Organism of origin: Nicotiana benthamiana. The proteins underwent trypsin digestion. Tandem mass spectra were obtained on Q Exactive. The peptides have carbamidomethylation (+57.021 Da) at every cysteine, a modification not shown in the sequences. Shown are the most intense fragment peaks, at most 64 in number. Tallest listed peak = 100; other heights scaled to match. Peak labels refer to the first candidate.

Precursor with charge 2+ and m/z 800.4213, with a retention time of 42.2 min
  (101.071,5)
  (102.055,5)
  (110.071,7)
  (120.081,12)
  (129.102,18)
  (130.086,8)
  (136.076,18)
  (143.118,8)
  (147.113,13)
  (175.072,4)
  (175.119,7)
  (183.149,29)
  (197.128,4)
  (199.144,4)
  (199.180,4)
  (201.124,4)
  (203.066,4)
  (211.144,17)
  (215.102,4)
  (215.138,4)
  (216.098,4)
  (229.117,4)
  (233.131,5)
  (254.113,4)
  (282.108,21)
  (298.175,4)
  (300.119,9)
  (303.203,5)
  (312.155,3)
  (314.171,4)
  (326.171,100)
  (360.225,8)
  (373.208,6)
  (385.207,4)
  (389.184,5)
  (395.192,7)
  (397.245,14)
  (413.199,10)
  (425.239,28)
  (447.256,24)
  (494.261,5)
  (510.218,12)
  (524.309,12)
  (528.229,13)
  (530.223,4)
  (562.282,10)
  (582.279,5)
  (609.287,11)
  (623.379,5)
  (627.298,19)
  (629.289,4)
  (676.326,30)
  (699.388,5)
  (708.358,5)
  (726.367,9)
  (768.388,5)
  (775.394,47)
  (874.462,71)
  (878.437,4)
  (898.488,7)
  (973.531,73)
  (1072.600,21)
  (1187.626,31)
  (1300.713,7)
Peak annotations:
- internal-PLD, 326.171
- y10, 973.531
- y9, 874.462
- y8, 775.394
- y12, 1187.626
- y7, 676.326
- internal-PL-CO, 183.149
- internal-PLDV, 425.239
- y5, 447.256
- b3-H2O, 282.108
- y11, 1072.600
- b6, 627.298
- y1-H2O, 129.102
- internal-PL, 211.144
- b5, 528.229
- y1, 147.113
- internal-PLDVV, 524.309
- b5-H2O, 510.218
- b6-H2O, 609.287
- b4, 413.199
- y6, 562.282
- b3, 300.119
- b7, 726.367
- y1-NH3, 130.086
- y4, 360.225
- b4-H2O, 395.192
- y13, 1300.713
- y14++, 699.388
- y3, 303.203
- internal-PLDVVV, 623.379
- b7-H2O, 708.358
- internal-DVV, 314.171
- a4, 385.207
- a2, 175.072
- internal-SPL, 298.175
- internal-LD, 229.117
- internal-VV, 199.144
- b2, 203.066
- internal-LD-CO, 201.124
- internal-DV, 215.102
Shortlist:
  DSPLDVVVVNDSGGVK [highly likely, 90%]
Modified residues: none
Elemental formula: C68H114N18O26
Monoisotopic mass: 1598.8152 Da
Bond coverage: 13 of 15
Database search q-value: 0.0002
Precursor neutral mass: 1598.828 Da